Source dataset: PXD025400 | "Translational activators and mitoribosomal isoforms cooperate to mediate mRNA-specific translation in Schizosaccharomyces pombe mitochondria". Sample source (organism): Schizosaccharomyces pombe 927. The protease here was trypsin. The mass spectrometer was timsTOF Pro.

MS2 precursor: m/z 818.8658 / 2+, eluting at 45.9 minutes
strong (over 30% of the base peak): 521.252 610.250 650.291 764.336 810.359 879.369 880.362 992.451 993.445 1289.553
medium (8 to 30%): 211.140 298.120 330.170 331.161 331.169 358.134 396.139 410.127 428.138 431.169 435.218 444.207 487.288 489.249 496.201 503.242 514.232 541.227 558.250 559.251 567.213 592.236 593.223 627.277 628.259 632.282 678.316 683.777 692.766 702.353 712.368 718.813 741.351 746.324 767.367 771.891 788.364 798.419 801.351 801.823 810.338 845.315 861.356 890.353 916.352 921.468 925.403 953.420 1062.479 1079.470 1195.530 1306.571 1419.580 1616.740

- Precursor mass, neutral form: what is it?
  Taking the proton mass 1.00728 off the m/z and then multiplying by 2 gives 1635.717 Da.

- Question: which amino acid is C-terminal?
  It is arginine (R).

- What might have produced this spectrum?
  SLENNSLDNESC[Carbamidomethyl]VR
Reliability: confident
Other possibilities: none found

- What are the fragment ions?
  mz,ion
521.252,y(4)+
650.291,y(5)+
764.336,y(6)+
879.369,y(7)+
992.451,y(8)+
1079.470,y(9)+
718.813,y(12)++
330.170,b(3)+
444.207,b(4)+
558.250,b(5)+
503.242,y(4)-H2O+
632.282,y(5)-H2O+
746.324,y(6)-H2O+
861.356,y(7)-H2O+
1289.553,y(11)-H2O+
1419.580,y(12)-NH3+
541.227,b(5)-NH3+
627.277,b(6)-H2O+
628.259,b(6)-NH3+
741.351,b(7)-NH3+
810.359,prec-NH3++
358.134,ENN internal
993.445,y(8)+ iso1

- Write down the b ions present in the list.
  b3, b4 and b5.

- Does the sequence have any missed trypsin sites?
  No missed cleavages.

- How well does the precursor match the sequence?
  Theoretical m/z 818.8652; mass error +0.7 ppm.